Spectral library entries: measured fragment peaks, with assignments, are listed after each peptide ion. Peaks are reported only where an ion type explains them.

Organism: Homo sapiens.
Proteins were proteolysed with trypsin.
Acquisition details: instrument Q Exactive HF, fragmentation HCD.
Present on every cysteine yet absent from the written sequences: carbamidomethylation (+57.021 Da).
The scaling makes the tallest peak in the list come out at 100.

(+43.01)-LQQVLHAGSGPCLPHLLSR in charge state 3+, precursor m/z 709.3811
129.10 (17) a1
157.10 (8) b1
175.12 (8) y1
200.14 (2) QV-CO internal
209.10 (10) HA internal
228.13 (2) QV internal
235.12 (18) PH internal
251.15 (12) LH internal
257.12 (12) QQ internal
258.09 (2) PC internal
262.15 (8) y2
285.16 (16) b2
313.19 (6) y5++
315.11 (2) GPC internal
322.19 (2) LHA internal
361.72 (10) y6++
375.24 (12) y3
413.21 (11) b3
488.32 (19) y4
512.28 (9) b4
625.38 (18) b5
705.40 (3) y6-NH3
722.43 (100) y6
751.38 (5) b14++
762.42 (2) b6
807.93 (2) y15++
833.46 (6) b7
835.52 (11) y7
995.54 (5) y8
1017.52 (2) b10-NH3
1034.53 (3) b10
1092.60 (10) y9
1149.62 (8) y10
1236.64 (3) y11
1291.63 (6) b12
1293.67 (17) y12
1364.72 (14) y13
Reliability: 0.85